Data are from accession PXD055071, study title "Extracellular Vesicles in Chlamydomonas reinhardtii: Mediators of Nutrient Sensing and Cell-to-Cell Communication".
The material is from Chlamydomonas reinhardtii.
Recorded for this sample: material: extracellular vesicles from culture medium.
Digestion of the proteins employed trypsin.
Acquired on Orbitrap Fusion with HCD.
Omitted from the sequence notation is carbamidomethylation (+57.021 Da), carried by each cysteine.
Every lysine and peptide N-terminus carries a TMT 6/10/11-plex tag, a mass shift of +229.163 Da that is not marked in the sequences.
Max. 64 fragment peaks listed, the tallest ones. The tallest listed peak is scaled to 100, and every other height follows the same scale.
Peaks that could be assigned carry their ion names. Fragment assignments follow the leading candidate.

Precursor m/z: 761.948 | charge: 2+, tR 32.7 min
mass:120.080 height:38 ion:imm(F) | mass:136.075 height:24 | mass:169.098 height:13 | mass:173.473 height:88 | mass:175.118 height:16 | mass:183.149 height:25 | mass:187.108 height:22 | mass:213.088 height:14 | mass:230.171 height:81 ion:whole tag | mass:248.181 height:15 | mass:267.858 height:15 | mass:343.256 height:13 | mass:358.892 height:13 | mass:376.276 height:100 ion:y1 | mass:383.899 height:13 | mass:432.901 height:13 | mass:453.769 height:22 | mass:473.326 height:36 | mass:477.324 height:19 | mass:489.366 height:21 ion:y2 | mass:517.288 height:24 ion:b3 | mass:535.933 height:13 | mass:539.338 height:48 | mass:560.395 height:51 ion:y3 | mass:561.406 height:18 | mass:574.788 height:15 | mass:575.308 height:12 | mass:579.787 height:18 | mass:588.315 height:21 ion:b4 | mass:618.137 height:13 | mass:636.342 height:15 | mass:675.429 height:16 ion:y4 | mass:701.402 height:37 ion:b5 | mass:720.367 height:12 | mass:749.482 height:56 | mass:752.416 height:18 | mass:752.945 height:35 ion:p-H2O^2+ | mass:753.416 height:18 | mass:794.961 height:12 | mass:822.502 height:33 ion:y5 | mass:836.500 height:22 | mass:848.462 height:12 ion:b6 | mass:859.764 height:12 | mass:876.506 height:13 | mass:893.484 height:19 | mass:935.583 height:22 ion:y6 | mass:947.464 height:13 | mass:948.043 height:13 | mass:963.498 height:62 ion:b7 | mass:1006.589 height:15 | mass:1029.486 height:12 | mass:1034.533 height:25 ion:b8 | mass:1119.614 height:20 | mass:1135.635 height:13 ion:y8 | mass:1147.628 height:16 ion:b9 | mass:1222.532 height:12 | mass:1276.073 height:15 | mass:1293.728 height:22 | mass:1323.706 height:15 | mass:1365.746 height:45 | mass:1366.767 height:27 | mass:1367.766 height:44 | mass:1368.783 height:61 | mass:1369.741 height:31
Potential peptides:
#1 SAEAIFDALK - 0.99
Elemental formula: C64[13C]8H117N13[15N]2O20
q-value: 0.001
Protein match: TOG domain-containing protein (CHLRE_14g633750v5, A0A2K3CZ10)
Taxon: Chlamydomonas reinhardtii
Precursor neutral mass: 1521.881 Da